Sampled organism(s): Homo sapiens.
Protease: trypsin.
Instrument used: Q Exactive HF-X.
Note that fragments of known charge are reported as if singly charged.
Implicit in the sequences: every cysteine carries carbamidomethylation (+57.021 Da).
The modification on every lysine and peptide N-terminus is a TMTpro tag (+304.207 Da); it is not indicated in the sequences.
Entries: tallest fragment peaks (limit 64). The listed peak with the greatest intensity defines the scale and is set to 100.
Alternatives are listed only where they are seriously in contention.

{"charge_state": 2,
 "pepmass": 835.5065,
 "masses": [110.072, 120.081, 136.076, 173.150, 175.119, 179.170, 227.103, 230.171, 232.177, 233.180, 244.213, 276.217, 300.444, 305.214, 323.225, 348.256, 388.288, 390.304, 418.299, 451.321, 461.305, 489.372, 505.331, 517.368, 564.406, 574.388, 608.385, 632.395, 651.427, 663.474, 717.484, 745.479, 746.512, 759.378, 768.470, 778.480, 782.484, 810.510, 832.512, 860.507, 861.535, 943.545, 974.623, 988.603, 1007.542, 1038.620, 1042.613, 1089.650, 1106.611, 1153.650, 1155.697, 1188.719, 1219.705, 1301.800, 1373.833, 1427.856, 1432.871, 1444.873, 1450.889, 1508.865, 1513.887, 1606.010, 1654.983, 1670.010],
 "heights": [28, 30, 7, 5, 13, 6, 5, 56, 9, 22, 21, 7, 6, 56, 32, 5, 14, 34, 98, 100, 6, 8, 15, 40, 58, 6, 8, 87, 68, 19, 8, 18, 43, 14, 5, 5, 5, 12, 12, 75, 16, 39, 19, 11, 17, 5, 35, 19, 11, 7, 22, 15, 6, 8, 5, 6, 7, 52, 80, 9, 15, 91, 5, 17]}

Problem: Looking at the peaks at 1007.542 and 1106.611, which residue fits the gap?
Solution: Between the peaks lies a gap of 99.069, matching valine (V), for which the residue mass is 99.068.

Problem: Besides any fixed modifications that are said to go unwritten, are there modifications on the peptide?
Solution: Yes, the peptide bears oxidation on M6.

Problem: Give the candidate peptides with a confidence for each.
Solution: LVDLDM(+15.99)VLK
Confidence in the match: 99%

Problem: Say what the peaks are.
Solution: cleaved tag (305.214), a1 (390.304), b1 (418.299), y1 (451.321), a2 (489.372), b2 (517.368), y2 (564.406), b3 (632.395), y3 (663.474), a4 (717.484), b4 (745.479), y4-CH4SO (746.512), y4 (810.510), a5 (832.512), b5 (860.507), y5-CH4SO (861.535), b6-CH4SO (943.545), y6-CH4SO (974.623), b6 (1007.542), y6 (1038.620), b7-CH4SO (1042.613), y7-CH4SO (1089.650), b7 (1106.611), y7 (1153.650), b8-CH4SO (1155.697), y8-CH4SO (1188.719), b8 (1219.705), p (1670.010)

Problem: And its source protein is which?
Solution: Aldehyde dehydrogenase, mitochondrial (ALDH2, P05091), residues 136 to 144.